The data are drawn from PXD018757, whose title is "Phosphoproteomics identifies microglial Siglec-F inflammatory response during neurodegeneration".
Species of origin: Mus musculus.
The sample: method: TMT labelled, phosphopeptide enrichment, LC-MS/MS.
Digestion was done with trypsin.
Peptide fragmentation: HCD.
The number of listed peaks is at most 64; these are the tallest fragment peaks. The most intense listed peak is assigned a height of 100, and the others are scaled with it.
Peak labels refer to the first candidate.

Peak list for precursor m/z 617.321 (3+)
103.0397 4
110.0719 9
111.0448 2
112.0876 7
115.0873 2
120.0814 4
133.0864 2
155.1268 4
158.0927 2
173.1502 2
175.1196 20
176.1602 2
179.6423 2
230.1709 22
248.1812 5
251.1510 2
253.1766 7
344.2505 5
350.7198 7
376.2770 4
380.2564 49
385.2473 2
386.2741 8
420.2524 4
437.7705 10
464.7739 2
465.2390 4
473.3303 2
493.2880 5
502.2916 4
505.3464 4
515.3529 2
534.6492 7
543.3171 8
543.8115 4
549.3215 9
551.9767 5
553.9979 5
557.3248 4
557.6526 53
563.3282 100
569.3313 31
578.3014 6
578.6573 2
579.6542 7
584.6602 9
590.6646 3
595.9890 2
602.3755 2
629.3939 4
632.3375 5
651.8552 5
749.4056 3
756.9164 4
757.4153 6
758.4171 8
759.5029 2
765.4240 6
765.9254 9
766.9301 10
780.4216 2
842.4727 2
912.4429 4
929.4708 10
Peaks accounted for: 175.1196 -> y1 +R, 759.5029 -> y4 +LNK(+229.16), 380.2564 -> y4^2, 437.7705 -> y5^2 +D, 502.2916 -> y6^2 +E, 386.2741 -> b1 +(+229.16)-R, 158.0927 -> y1-17, 515.3529 -> y2-17, 629.3939 -> y3-17, 493.2880 -> y6-18^2, 749.4056 -> b4-98, 505.3464 -> a2, 584.6602 -> p-98^3, 595.9890 -> p-64^3, 112.0876 -> Imm-R-17, 120.0814 -> Imm-F, 230.1709 -> tag ion
First choice: (+229.16)-RFS(+79.97)M(+15.99)EDLNK(+229.16)R
Match confidence: near certain
Chemical formula: C70[13C]8H131N20[15N]2O25PS; Calculated monoisotopic mass: 1848.9323 Da; Bond coverage: 5 of 9; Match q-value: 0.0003; Species: Mus musculus; Observed mass: 1848.941 Da; Order not shown by the fragments: F2-M4, L7-K9